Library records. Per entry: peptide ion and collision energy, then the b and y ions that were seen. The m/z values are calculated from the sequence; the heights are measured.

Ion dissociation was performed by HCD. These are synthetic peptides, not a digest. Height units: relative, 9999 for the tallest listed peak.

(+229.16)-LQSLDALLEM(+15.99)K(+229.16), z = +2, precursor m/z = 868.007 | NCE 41
343.254(8197) [b1]
376.276(4499) [y1]
471.313(6000) [b2]
523.311(500) [y2]
558.345(4199) [b3]
652.354(300) [y3]
671.429(1700) [b4]
765.438(300) [y4]
786.456(9999) [b5]
857.493(5898) [b6]
949.559(100) [y6]
970.577(4299) [b7]
1083.661(1999) [b8]
1212.704(1200) [b9]

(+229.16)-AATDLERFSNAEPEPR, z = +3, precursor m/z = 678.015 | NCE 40
175.119(2700) [y1]
272.172(9999) [y2]
301.207(1000) [b1]
372.244(600) [b2]
401.214(100) [y3]
473.292(500) [b3]
493.777(500) [b7(2+)]
498.267(3501) [y4]
588.319(4399) [b4]
601.799(400) [y10(2+)]
610.827(200) [b9(2+)]
627.310(300) [y5]
667.849(1200) [b10(2+)]
698.347(400) [y6]
701.403(1200) [b5]
703.367(900) [b11(2+)]
722.863(1300) [y12(2+)]
767.889(2300) [b12(2+)]
812.390(500) [y7]
816.415(600) [b13(2+)]
830.446(900) [b6]
830.900(100) [y14(2+)]
866.418(300) [y15(2+)]
880.936(1200) [b14(2+)]
899.422(900) [y8]
929.463(200) [b15(2+)]
1046.490(1000) [y9]
1334.690(100) [b10]
1534.770(200) [b12]

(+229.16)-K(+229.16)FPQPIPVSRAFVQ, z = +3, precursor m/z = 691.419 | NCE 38
147.076(700) [y1]
246.145(300) [y2]
294.218(1100) [b1(2+)]
367.752(3000) [b2(2+)]
416.278(800) [b3(2+)]
452.256(300) [y8(2+)]
480.308(9999) [b4(2+)]
528.834(1500) [b5(2+)]
585.376(2500) [b6(2+)]
587.428(1000) [b1]
620.352(100) [y5]
683.437(200) [b8(2+)]
707.383(400) [y6]
726.953(100) [b9(2+)]
734.497(700) [b2]
806.452(300) [y7]
840.522(1000) [b11(2+)]
903.505(5097) [y8]
959.608(1000) [b4]
1016.589(300) [y9]
1113.641(2099) [y10]
1169.745(100) [b6]
1338.753(500) [y12]
1485.821(100) [y13]

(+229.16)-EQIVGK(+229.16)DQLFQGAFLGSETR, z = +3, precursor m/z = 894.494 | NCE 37
175.119(2800) [y1]
276.167(7099) [y2]
359.213(4299) [b1]
405.209(400) [y3]
487.271(4799) [b2]
492.241(300) [y4]
549.263(2099) [y5]
557.355(1400) [b6(2+)]
600.355(3798) [b3]
614.869(9999) [b7(2+)]
662.347(1300) [y6]
663.346(200) [y12(2+)]
678.898(4699) [b8(2+)]
699.424(2400) [b4]
735.440(3999) [b9(2+)]
756.445(600) [b5]
808.974(2400) [b10(2+)]
873.004(1400) [b11(2+)]
880.452(800) [y8]
901.514(1899) [b12(2+)]
937.033(2099) [b13(2+)]
937.474(3000) [y9]
963.518(300) [y15(2+)]
992.029(1000) [y16(2+)]
1010.567(700) [b14(2+)]
1041.563(900) [y17(2+)]
1065.532(1500) [y10]
1067.109(300) [b15(2+)]
1095.620(300) [b16(2+)]
1098.105(400) [y18(2+)]
1162.134(500) [y19(2+)]
1203.657(200) [b18(2+)]
1212.601(1600) [y11]
1228.730(200) [b7]
1254.181(500) [b19(2+)]
1325.685(600) [y12]
1453.743(1000) [y13]
1568.770(200) [y14]

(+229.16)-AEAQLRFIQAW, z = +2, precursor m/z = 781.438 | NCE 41
205.097(1899) [y1]
276.134(800) [y2]
301.207(2700) [b1]
404.193(200) [y3]
430.250(3999) [b2]
449.769(2500) [b6(2+)]
501.287(4099) [b3]
523.303(700) [b7(2+)]
579.845(700) [b8(2+)]
629.346(9999) [b4]
643.875(1400) [b9(2+)]
679.393(200) [b10(2+)]
742.430(3300) [b5]
820.446(600) [y6]
898.531(400) [b6]
933.531(600) [y7]
1045.599(300) [b7]
1061.589(500) [y8]
1132.626(2700) [y9]
1158.683(400) [b8]
1261.669(900) [y10]